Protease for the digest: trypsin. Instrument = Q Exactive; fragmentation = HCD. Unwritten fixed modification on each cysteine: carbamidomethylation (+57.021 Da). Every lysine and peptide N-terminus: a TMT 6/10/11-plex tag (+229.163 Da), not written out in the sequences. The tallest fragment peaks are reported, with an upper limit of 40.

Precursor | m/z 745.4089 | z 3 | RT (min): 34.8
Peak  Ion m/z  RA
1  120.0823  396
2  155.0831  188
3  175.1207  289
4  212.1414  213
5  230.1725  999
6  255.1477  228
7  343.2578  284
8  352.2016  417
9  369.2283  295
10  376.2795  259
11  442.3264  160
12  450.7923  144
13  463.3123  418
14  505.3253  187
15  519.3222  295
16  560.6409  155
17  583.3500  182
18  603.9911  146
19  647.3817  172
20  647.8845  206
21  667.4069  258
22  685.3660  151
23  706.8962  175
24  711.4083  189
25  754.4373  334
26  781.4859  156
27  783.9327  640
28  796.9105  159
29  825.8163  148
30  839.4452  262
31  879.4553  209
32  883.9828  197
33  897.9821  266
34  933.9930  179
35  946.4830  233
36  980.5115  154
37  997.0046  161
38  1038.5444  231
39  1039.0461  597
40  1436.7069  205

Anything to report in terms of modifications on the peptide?
No modification to report.

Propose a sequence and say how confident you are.
IVAERPGTNSTGPGPMAPPR [firm]

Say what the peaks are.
{"y1": 175.1207, "tag ion": 230.1725, "y2-NH3": 255.1477, "b1": 343.2578, "y3-NH3": 352.2016, "y3": 369.2283, "b2": 442.3264, "b12++": 706.8962, "b5-NH3": 781.4859, "b14++": 783.9327, "y16++": 796.9105, "y9": 879.4553, "b16++": 897.9821, "y19++": 946.4830, "y10": 980.5115, "y15": 1436.7069}

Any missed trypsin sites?
None.

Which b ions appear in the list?
b1, b2, b12, b14 and b16.

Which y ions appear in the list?
y1, y3, y9, y10, y15, y16 and y19.